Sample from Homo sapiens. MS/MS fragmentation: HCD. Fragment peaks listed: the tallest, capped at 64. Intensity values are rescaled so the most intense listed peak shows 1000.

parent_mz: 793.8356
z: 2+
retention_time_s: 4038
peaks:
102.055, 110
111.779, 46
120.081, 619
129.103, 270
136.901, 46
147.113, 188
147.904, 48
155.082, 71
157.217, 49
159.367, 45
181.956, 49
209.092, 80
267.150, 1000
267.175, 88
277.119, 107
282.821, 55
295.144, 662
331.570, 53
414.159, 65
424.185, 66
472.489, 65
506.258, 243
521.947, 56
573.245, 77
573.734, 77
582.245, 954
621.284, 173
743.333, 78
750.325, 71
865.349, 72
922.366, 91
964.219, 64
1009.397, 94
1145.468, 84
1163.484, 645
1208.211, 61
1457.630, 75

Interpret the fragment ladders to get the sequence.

Converting the precursor at m/z 793.8356 (2+) to neutral mass gives 1585.657 Da.

From a start of water plus a proton (19.018), the y ions read from the C-terminal end:
y1 147.113: +128.095 = K
y? 506.258: +359.145 = a gap that this step does not resolve
y? 621.284: +115.026 = maybe D
y? 750.325: +129.041 = E
y? 865.349: +115.024 = D
y? 922.366: +57.017 = G
y? 1009.397: +87.031 = S
y? 1163.484: +154.087 = perhaps G + P (order unknown)
MH+ minus the last y ion: 423.18 = a gap that this step does not resolve

b series | from N-terminus | start H+ (1.007):
b2 295.144: +294.137 = maybe F + F
b3 424.185: +129.041 = E

Putting the steps together: [294.137]E[154.087]SGDE[115.026][359.145]K. This is not a full sequence.

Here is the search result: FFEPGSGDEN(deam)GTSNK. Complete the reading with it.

FF accounts for the 294.137 gap (calc. 294.137).
PG accounts for the 154.087 gap (calc. 154.074).
N(deam) accounts for the 115.026 gap (calc. 115.027).
GTSN accounts for the 359.145 gap (calc. 359.144).
Its calculated mass is 1585.653 Da, and the precursor gives 1585.657.

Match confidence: confident
Ion assignments: 102.055: Imm-E | 120.081: Imm-F | 129.103: y1-H2O | 147.113: y1 | 155.082: internal-PG | 267.150: a2 | 277.119: internal-FE | 295.144: b2 | 414.159: internal-PGSGD | 424.185: b3 | 506.258: y5 | 573.245: y12-H2O++ | 573.734: y12-NH3++ | 582.245: y12++ | 621.284: y6 | 750.325: y7 | 865.349: y8 | 922.366: y9 | 1009.397: y10 | 1145.468: y12-H2O | 1163.484: y12